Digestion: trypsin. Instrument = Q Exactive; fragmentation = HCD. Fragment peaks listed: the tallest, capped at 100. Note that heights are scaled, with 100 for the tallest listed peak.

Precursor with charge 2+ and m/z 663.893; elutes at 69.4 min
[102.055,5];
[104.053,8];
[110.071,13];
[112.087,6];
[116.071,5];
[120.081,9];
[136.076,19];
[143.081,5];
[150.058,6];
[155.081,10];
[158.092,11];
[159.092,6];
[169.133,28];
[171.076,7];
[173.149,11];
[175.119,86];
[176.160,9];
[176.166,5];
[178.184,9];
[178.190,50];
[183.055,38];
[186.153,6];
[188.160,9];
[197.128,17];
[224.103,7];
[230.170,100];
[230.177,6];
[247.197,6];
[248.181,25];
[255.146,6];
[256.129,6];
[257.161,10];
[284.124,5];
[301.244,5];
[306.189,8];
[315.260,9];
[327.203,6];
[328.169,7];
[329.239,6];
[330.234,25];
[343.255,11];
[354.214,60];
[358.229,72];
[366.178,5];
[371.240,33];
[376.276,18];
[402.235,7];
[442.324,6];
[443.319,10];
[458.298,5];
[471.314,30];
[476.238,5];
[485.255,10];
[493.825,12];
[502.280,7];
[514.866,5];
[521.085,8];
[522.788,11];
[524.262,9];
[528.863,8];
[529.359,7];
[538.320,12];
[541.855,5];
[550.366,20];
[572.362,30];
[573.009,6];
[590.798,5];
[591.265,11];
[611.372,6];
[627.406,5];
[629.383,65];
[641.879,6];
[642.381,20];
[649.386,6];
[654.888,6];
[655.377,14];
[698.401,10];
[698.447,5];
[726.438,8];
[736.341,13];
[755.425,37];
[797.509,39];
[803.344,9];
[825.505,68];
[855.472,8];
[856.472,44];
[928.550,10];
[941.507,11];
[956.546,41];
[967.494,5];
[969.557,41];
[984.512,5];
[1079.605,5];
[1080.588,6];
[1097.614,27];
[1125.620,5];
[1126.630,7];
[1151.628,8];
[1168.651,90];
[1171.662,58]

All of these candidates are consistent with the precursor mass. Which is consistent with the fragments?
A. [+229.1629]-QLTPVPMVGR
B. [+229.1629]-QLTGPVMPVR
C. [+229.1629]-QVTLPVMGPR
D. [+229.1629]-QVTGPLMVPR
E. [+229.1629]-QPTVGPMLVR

Pick B, [+229.1629]-QLTGPVMPVR. b and y ion matches: 7 for A, 14 for B, 3 for C, 7 for D and 3 for E.

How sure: secure
Peak assignments: 104.053: Imm-M, 112.087: Imm-R-NH3, 155.081: internal GP, 158.092: y1-NH3+, 169.133: internal PV-CO, 175.119: y1+, 197.128: internal PV, 230.170: tag ion, 256.129: internal TGP, 257.161: y2-NH3+, 328.169: internal PVM, 330.234: a1+, 354.214: y3-NH3+, 358.229: b1+, 371.240: y3+, 443.319: a2+, 471.314: b2+, 485.255: y4-NH3+, 502.280: y4+, 572.362: b3+, 611.372: b4-H2O+, 629.383: b4+, 654.888: precursor-H2O++, 655.377: precursor-NH3++, 698.401: y6+, 726.438: b5+, 755.425: y7+, 797.509: a6+, 825.505: b6+, 856.472: y8+, 928.550: a7+, 956.546: b7+, 969.557: y9+